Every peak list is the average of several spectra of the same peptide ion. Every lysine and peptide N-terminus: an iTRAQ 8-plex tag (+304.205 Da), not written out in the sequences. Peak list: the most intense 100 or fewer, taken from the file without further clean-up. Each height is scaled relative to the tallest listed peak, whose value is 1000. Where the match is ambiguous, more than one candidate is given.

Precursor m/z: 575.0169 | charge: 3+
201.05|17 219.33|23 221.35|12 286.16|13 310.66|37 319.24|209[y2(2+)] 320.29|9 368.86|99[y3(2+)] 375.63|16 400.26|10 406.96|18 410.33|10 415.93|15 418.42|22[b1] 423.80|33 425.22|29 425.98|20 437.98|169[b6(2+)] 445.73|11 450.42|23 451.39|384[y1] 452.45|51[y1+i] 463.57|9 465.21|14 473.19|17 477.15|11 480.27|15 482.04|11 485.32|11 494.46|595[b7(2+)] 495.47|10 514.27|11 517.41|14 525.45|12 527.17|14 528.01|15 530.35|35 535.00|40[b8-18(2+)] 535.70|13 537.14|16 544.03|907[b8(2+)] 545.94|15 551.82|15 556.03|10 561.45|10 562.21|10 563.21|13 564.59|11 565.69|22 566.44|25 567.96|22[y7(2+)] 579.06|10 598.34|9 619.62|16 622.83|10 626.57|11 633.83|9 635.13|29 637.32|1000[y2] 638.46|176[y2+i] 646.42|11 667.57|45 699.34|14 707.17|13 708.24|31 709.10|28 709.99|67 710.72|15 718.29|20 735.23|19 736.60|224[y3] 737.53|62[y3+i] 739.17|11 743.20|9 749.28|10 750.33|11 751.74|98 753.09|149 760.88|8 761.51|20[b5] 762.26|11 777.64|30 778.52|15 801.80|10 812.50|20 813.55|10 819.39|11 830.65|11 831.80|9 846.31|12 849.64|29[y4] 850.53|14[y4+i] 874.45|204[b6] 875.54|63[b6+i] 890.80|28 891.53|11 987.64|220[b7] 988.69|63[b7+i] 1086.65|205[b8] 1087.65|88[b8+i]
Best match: LGNGN[+0.9840]ILVWK (prob. 0.65); or LGN[+0.9840]GNILVWK (prob. 0.30)
The fragments leave the site open.
Organism: Arabidopsis thaliana

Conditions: The sample originates from Arabidopsis thaliana. Fragmentation | CID. MS2 resolution: low (0.5 m/z tolerance).